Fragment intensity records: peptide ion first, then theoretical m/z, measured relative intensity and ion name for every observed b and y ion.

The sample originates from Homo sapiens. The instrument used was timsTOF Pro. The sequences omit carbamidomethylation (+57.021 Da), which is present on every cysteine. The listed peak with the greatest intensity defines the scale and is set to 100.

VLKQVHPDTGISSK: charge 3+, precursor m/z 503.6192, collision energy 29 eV
234.1448:4 <y2+>
321.1768:36 <y3+>
402.7085:55 <y8++>
434.2609:26 <y4+>
469.3133:23 <b4+>
568.3817:42 <b5+>
584.8015:44 <y11++>
592.3301:100 <y6+>
648.8489:43 <y12++>
705.3910:34 <y13++>
705.4406:34 <b6+>
707.3570:41 <y7+>
804.4098:71 <y8+>
941.4687:30 <y9+>
1040.5371:32 <y10+>
1075.5895:22 <b10+>
1188.6736:39 <b11+>

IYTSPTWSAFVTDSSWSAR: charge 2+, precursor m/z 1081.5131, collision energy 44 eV
277.1547:81 <b2+>
465.2344:57 <b4+>
519.2674:54 <y4+>
562.2872:70 <b5+>
606.2994:58 <y5+>
663.3348:35 <b6+>
693.3315:67 <y6+>
808.3584:51 <y7+>
849.4141:100 <b7+>
909.4061:83 <y8+>
936.4462:62 <b8+>
1007.4833:58 <b9+>
1008.4745:29 <y9+>
1154.5516:52 <b10+>
1155.5430:62 <y10+>
1226.5801:52 <y11+>
1313.6121:23 <y12+>
1354.6677:50 <b12+>

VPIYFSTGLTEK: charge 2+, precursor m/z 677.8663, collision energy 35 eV
377.2031:86 <y3+>
547.3086:100 <y5+>
735.3883:38 <y7+>
865.4454:30 <b8+>
882.4567:40 <y8+>
1045.5200:81 <y9+>
1158.6041:49 <y10+>
1255.6569:35 <y11+>

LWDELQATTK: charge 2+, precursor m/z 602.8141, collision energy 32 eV
349.2082:51 <y3+>
544.2402:52 <b4+>
548.3038:70 <y5+>
661.3879:40 <y6+>
790.4305:47 <y7+>
905.4575:100 <y8+>
1091.5367:22 <y9+>

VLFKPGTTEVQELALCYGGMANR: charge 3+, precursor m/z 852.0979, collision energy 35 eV
289.1619:56 <y2+>
360.1990:47 <y3+>
464.6918:56 <y8++>
488.3231:51 <b4+>
491.2395:40 <y4+>
521.2339:38 <y9++>
536.8055:48 <b10++>
548.2609:8 <y5+>
556.7524:9 <y10++>
605.2824:56 <y6+>
613.2944:43 <y11++>
665.3561:54 <b12++>
721.8981:46 <b13++>
741.8450:57 <y13++>
743.4451:30 <b7+>
757.4167:29 <b14++>
768.3458:100 <y7+>
813.9587:39 <b15++>
928.3764:60 <y8+>
973.5353:38 <b9+>
1004.0164:38 <b18++>
1033.9854:44 <y19++>
1041.4604:52 <y9+>
1072.6038:48 <b10+>
1112.4976:57 <y10+>
1133.5659:44 <b21++>
1225.5817:21 <y11+>
1329.7050:44 <b12+>
1354.6243:30 <y12+>
1442.7889:14 <b13+>

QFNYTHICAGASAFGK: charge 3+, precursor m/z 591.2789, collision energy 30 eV
351.2027:75 <y3+>
491.2448:100 <y10++>
559.7742:82 <y11++>
610.2980:80 <y12++>
637.3304:29 <y7+>
691.8297:74 <y13++>
708.3675:63 <y8+>
748.8512:78 <y14++>
868.3982:43 <y9+>
981.4822:83 <y10+>

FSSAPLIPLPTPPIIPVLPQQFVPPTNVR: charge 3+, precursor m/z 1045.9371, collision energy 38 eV
393.1768:45 <b4+>
586.3307:66 <y5+>
641.8488:94 <y11++>
683.3835:77 <y6+>
698.3908:100 <y12++>
716.3978:73 <b7+>
782.4519:67 <y7+>
926.5346:27 <b9+>
929.5203:36 <y8+>
1057.5789:77 <y9+>
1124.6350:38 <b11+>
1210.7068:88 <y22++>
1282.6903:13 <y11+>
1591.8955:56 <y14+>

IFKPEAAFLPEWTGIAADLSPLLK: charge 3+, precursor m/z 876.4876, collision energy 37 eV
389.2547:54 <b3+>
470.3337:33 <y4+>
557.3657:40 <y5+>
599.8557:65 <y12++>
622.3397:52 <b11++>
670.4498:34 <y6+>
715.3793:67 <b12++>
757.4167:36 <y14++>
757.4243:40 <b7+>
765.9032:100 <b13++>
785.4767:46 <y7+>
805.9431:37 <y15++>
856.5139:40 <y8+>
886.4745:52 <b16++>
904.4927:43 <b8+>
927.5510:41 <y9+>
1017.5768:93 <b9+>
1040.6350:25 <y10+>
1079.5646:50 <b20++>
1097.6565:35 <y11+>
1120.1041:53 <y21++>
1184.6331:45 <b22++>
1198.7042:11 <y12+>
1243.6721:41 <b11+>
1530.7991:42 <b13+>

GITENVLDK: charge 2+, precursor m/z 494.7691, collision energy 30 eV
262.1397:52 <y2+>
375.2238:100 <y3+>
588.3351:38 <y5+>
717.3777:40 <y6+>
818.4254:44 <y7+>

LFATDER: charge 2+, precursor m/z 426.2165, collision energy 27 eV
261.1598:42 <b2+>
304.1616:100 <y2+>
419.1885:58 <y3+>
520.2361:39 <y4+>
591.2733:67 <y5+>
738.3417:88 <y6+>

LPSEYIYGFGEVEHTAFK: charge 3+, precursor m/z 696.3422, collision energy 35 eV
211.1441:25 <b2+>
294.1812:13 <y2+>
298.1761:12 <b3+>
302.1661:14 <y5++>
365.2183:7 <y3+>
366.6874:15 <y6++>
416.2216:17 <y7++>
427.2187:17 <b4+>
466.2660:23 <y4+>
480.7429:11 <y8++>
509.2536:15 <y9++>
582.7878:32 <y10++>
590.2820:66 <b5+>
603.3250:41 <y5+>
611.2986:32 <y11++>
692.8303:37 <y12++>
703.3661:29 <b6+>
732.3675:100 <y6+>
749.3723:34 <y13++>
811.3803:11 <b14++>
830.9039:32 <y14++>
831.4359:75 <y7+>
861.9041:22 <b15++>
866.4294:25 <b7+>
895.4252:28 <y15++>
897.4227:11 <b16++>
923.4509:68 <b8+>
938.9412:32 <y16++>
960.4785:32 <y8+>
970.9569:11 <b17++>
987.4677:33 <y17++>
1017.5000:64 <y9+>
1070.5193:8 <b9+>
1127.5408:19 <b10+>
1164.5684:10 <y10+>
1221.5898:42 <y11+>
1256.5834:34 <b11+>
1355.6519:14 <b12+>
1384.6532:12 <y12+>
1484.6943:9 <b13+>
1497.7373:3 <y13+>